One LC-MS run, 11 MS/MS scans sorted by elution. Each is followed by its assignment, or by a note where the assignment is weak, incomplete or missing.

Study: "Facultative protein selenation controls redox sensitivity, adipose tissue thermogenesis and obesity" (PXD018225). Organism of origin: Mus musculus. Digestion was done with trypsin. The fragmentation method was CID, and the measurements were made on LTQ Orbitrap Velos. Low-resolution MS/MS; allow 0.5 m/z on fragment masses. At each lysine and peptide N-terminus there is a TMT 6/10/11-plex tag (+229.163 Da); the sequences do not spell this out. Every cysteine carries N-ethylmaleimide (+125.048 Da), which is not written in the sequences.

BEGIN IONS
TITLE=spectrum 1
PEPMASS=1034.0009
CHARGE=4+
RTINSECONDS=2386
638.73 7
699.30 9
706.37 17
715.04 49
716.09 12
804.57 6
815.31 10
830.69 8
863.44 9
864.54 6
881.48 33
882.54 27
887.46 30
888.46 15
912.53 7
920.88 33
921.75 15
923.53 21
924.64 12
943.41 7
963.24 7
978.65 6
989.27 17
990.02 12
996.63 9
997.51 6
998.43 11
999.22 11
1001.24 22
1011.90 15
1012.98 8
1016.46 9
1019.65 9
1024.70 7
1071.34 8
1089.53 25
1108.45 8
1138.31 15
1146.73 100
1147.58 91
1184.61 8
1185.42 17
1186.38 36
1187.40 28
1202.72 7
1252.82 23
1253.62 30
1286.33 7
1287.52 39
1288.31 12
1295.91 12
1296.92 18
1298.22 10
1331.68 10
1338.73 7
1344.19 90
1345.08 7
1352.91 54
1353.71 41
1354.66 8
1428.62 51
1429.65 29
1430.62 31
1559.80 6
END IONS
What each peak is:
ion	m/z
y8	887.46
y12	1331.68
y13	1428.62
y13^2	715.04
y17^2	920.88
y18^2	978.65
b10^2	830.69
b12^2	923.53
b13^2	989.27
b14^2	1024.70
b16^2	1146.73
b18^2	1252.82
b19^2	1295.91
b20^2	1352.91
b28^3	1184.61
b30^3	1253.62
y9-17	998.43
y16-18^2	863.44
a5	1019.65
y8 13C	888.46
y13 13C	1429.65
Top candidate: DFTKPQQCGAGEMAEDPDSIPSTQQPHAAHNQL via the M+1 peak
Confidence in the match: very likely, 85%
Could also be: something unlisted, long shot, 15%
Calculated mass: 4130.9468 Da | Bond coverage: 13 of 32 | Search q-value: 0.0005

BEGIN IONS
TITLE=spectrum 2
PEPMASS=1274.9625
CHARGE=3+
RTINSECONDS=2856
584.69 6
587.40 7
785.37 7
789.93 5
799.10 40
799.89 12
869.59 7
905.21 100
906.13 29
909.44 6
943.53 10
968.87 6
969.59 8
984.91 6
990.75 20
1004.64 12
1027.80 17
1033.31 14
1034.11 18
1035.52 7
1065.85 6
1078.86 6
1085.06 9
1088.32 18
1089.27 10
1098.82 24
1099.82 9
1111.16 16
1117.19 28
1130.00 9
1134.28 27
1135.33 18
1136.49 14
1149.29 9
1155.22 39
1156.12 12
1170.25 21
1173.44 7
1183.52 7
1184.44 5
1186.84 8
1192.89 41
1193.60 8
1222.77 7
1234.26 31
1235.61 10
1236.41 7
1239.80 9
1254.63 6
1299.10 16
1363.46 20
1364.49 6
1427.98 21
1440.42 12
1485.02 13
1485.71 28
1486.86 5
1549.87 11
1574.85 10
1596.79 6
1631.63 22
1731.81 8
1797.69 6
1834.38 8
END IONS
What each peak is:
ion	m/z
y25^2	1440.42
y28^2	1574.85
b1	587.40
b5	943.53
b8	1239.80
b9^2	799.10
b11^2	905.21
b14^2	1004.64
b15^2	1033.31
b16^2	1098.82
b17^2	1134.28
b19^2	1234.26
b20^2	1299.10
b21^2	1363.46
b21^3	909.44
b22^2	1427.98
b23^2	1485.71
b23^3	990.75
b24^2	1549.87
b25^2	1631.63
b26^3	1117.19
b28^2	1731.81
b28^3	1155.22
b29^3	1192.89
b8-17	1222.77
Top candidate: KSPATPQAKPDGAAGMAAEEEEDEYSGGLC via the M+1 peak
Confidence in the match: near certain, 99%
Could also be: nothing close
Calculated mass: 3820.8380 Da | Bond coverage: 20 of 29 | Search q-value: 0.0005

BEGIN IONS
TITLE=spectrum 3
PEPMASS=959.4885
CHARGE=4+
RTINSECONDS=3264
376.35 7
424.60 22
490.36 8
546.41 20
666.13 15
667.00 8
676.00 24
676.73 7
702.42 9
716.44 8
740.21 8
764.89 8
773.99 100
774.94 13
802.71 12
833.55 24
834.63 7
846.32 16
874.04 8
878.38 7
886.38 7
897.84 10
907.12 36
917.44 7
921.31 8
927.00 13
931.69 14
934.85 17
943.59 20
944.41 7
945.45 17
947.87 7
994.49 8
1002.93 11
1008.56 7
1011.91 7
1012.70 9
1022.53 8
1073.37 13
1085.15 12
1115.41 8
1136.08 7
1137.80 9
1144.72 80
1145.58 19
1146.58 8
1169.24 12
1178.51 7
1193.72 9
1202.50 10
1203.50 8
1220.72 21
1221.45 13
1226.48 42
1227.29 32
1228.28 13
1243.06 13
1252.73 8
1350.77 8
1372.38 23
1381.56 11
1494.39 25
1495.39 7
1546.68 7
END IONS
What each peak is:
ion	m/z
y1	376.35
y2	490.36
y3^2	424.60
y5^2	546.41
y8	1350.77
y8^2	676.00
y10^2	833.55
y11^2	907.12
y16^2	1144.72
y17^2	1202.50
y18^2	1252.73
y21^2	1381.56
y21^3	921.31
b11^2	666.13
b12^2	716.44
b13	1546.68
b13^2	773.99
b14^2	802.71
b15^2	846.32
b19^2	1085.15
b21^2	1243.06
b7-17	943.59
b20-18^2	1169.24
b24^2 or y21-18^2	1372.38
b26^2 or y23-18^2	1494.39
b7-17 13C	944.41
Top candidate: TSSRPAMIGSLTDGSTETFWESGDEDKNK via the M+1 peak
Confidence in the match: near certain, 99%
Could also be: nothing close
Calculated mass: 3832.9034 Da | Bond coverage: 13 of 28 | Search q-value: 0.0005

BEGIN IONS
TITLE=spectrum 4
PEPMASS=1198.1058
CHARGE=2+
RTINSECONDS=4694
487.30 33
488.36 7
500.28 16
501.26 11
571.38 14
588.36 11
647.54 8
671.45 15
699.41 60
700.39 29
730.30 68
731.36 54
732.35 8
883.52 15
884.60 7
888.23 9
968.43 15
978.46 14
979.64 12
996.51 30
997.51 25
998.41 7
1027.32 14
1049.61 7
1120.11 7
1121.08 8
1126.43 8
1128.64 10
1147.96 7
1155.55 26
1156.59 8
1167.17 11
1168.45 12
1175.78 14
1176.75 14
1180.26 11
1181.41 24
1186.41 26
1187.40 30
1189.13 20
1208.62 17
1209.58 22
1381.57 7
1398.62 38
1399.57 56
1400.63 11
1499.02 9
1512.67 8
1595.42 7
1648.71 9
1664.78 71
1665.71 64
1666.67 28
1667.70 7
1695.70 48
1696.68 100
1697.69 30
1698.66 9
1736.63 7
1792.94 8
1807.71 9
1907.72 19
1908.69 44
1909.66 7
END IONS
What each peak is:
ion	m/z
y4	487.30
y7	730.30
y10	1186.41
y12	1398.62
y15	1695.70
b3	500.28
b4	571.38
b5	699.41
b7	883.52
b8	996.51
b10	1208.62
b13	1664.78
b15	1792.94
y10-18	1168.45
y12-17	1381.57
b8-18	978.46
a5	671.45
y4 13C	488.36
b5 13C	700.39
b7 13C	884.60
b13 13C	1665.71
Top candidate: VGNAQPSLPDCLDAGDLAQR via the M+1 peak
Confidence in the match: very likely, 90%
Could also be: nothing close
Calculated mass: 2393.1848 Da | Bond coverage: 9 of 19 | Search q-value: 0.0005

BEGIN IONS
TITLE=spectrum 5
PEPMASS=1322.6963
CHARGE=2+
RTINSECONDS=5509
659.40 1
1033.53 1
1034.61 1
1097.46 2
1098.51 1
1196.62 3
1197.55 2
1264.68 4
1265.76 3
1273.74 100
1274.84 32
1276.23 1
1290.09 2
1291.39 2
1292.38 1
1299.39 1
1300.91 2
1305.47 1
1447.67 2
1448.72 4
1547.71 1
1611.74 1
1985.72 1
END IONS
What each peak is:
ion	m/z
y4	659.40
y8	1033.53
y12	1448.72
b8	1097.46
b9	1196.62
b13	1611.74
y8 13C	1034.61
b8 13C	1098.51
b9 13C	1197.55
Top candidate: LTGSYNTMVGN[+0.9840]NEGSMVLGLK
Confidence in the match: toss-up, 60%
Could also be: LTGSYNTMVGNN[+0.9840]EGSMVLGLK, long shot, 20%; something unlisted, long shot, 20%

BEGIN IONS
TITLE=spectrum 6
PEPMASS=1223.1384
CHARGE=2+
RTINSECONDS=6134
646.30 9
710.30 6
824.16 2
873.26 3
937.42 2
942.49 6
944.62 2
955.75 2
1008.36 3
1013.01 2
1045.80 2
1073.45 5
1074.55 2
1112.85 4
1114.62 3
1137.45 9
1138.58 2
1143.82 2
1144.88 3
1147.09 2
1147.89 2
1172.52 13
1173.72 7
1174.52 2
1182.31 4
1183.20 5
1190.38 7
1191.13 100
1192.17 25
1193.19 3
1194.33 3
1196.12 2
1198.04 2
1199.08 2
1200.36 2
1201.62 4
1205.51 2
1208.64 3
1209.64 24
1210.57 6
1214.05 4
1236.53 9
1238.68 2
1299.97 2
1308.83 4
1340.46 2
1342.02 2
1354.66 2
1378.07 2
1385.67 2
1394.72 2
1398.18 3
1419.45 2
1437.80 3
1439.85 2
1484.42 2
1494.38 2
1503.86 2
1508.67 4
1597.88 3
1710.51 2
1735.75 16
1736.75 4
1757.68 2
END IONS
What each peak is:
ion	m/z
y6	942.49
y9	1209.64
y10	1308.83
y11	1437.80
y15	1735.75
b4	710.30
b7	937.42
b8	1008.36
b9	1137.45
b10	1236.53
a10	1208.64
y10-18^2 or y10-17^2	646.30
precursor-18^2	1214.05
b9 13C	1138.58
y9 13C	1210.57
y15 13C	1736.75
Top candidate: SM[+15.9949]MN[+0.9840]GGLAEVPGLSFNFAK
Confidence in the match: toss-up, 55%
Could also be: SMM[+15.9949]N[+0.9840]GGLAEVPGLSFNFAK, long shot, 35%

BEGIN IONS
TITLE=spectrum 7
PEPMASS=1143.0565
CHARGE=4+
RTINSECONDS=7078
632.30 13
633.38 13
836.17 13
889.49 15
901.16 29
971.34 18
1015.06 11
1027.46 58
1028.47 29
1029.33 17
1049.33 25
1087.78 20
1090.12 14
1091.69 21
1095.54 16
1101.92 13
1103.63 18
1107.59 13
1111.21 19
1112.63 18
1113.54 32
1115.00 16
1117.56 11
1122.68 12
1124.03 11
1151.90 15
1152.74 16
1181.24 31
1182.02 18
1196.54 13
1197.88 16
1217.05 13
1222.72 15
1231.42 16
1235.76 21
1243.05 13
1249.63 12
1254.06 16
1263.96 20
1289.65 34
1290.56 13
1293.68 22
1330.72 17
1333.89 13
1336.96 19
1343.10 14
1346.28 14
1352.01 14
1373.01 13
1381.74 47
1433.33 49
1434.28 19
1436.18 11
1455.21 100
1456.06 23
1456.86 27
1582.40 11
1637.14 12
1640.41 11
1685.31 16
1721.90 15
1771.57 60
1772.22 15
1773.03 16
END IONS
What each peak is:
ion	m/z
y8	1027.46
y10	1289.65
y19^2	1090.12
b15^2	901.16
b18^2	1095.54
b21^2	1231.42
b24^2	1381.74
b25^2	1455.21
b29^2	1640.41
b30^2	1721.90
b31^2	1771.57
y21-18^2	1181.24
y8 13C	1028.47
y10 13C	1290.56
Top candidate: RQPDGPMGPLYASSNPEYLSASDVFPSSVYVPDEWEVPR via the M+1 peak
Confidence in the match: likely, 80%
Could also be: something unlisted, long shot, 20%

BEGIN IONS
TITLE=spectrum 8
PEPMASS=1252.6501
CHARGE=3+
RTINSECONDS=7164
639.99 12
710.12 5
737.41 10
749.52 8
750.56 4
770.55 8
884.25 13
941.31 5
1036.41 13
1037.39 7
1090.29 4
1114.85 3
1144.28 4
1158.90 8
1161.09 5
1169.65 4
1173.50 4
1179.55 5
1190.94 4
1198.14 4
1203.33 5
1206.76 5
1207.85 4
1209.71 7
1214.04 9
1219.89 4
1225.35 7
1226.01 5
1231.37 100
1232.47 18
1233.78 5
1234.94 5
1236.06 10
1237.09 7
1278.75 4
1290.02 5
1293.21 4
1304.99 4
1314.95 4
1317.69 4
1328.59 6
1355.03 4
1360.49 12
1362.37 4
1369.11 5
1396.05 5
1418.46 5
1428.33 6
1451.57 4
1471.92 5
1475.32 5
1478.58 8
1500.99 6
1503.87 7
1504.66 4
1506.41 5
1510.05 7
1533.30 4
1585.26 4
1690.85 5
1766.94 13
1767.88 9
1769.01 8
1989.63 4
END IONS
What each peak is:
ion	m/z
y4	749.52
y7	1278.75
y7^2	639.99
y11	1766.94
y11^2	884.25
y19^2	1360.49
y21^2	1510.05
b4	737.41
b6	1036.41
b10	1418.46
b21^2	1503.87
y4 13C	750.56
b6 13C	1037.39
y11 13C	1767.88
Top candidate: YQTDCAPNNGYFM[+15.9949]IPLYDKGDFILK via the M+1 peak
Confidence in the match: toss-up, 45%
Could also be: YQTDCAPNN[+0.9840]GYFM[+15.9949]IPLYDKGDFILK, long shot, 30%; YQTDCAP[+15.9949]NNGYFMIPLYDKGDFILK via the M+1 peak, long shot, 10%; something unlisted, long shot, 15%

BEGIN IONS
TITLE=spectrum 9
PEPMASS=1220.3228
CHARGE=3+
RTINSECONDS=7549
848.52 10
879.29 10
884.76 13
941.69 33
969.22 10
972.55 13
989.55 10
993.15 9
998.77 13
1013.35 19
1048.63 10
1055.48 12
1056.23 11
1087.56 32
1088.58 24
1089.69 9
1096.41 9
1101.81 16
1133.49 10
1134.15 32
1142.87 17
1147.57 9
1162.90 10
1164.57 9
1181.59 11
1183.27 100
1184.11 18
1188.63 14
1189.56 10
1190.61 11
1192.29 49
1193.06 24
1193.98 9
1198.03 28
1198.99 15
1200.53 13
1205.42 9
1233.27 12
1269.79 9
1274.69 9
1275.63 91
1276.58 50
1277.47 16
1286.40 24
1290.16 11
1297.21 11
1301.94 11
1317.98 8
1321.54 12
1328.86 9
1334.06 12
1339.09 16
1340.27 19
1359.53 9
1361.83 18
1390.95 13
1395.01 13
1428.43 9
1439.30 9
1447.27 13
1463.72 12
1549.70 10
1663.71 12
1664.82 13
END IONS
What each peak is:
ion	m/z
y6	879.29
y10	1275.63
y14	1663.71
y19^2	1096.41
y23^2	1286.40
b7	972.55
b8	1087.56
b14^2	848.52
b16^2	941.69
b18^2	1055.48
b20^2	1142.87
b21^2	1192.29
b21-18^2	1183.27
b8 13C	1088.58
y10 13C	1276.58
y14 13C	1664.82
Top candidate: GHHVAQLDPLGILDADLDSSVPADIISSTDK via the M+1 peak
Confidence in the match: likely, 80%
Could also be: something unlisted, long shot, 20%

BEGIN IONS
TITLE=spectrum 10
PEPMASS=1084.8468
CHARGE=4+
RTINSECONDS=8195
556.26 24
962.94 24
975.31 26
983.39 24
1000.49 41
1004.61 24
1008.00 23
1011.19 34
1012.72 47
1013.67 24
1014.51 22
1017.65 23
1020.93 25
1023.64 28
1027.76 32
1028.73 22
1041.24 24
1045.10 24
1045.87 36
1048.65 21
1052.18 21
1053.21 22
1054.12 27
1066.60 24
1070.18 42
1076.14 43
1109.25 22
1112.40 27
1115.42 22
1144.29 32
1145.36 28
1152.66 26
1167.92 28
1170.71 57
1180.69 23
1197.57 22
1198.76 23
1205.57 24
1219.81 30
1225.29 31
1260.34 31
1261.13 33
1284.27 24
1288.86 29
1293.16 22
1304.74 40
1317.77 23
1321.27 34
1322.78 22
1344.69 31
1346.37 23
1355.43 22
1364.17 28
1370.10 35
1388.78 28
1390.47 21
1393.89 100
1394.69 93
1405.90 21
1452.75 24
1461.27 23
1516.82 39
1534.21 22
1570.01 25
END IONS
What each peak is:
ion	m/z
y7	1304.74
y20^2	1534.21
b4	556.26
b9	1012.72
b10	1198.76
b10-18	1180.69
y24^3 or a10	1170.71
y15^2 or y27^3	1261.13
b9 13C	1013.67
Top candidate: AAALATVNAWAEQTGMKEWLEGEDLSEELKK via the M+1 peak
Confidence in the match: long shot, 35%
Could also be: something unlisted, likely, 65%

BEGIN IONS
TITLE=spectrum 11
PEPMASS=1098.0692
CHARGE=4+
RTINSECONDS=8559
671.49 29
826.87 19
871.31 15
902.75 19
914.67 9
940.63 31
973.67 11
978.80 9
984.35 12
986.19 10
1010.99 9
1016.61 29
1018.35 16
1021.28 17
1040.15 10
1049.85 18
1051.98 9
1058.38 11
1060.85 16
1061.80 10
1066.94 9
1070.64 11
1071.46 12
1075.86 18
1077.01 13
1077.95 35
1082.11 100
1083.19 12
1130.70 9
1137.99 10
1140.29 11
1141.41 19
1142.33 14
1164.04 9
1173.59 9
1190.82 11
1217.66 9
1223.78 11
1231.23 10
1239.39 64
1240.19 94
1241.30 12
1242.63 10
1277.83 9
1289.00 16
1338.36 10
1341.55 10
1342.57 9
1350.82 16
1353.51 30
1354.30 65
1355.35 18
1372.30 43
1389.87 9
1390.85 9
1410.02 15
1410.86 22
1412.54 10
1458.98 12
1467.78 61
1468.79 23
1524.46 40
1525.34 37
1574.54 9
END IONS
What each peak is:
ion	m/z
y8	1016.61
y18^2	1141.41
y19^2	1190.82
y20^2	1239.39
y21^2	1353.51
y21^3	902.75
y22^2	1410.02
y22^3	940.63
y23^3	978.80
b5	871.31
b6	984.35
b7	1071.46
b9	1242.63
b10	1341.55
b10 13C	1342.57
Top candidate: M[+15.9949]FMSELSGNVIDICPVGALTSKPYAFTARPWETR via the M+2 peak
Confidence in the match: toss-up, 55%
Could also be: MFM[+15.9949]SELSGNVIDICPVGALTSKPYAFTARPWETR via the M+2 peak, long shot, 35%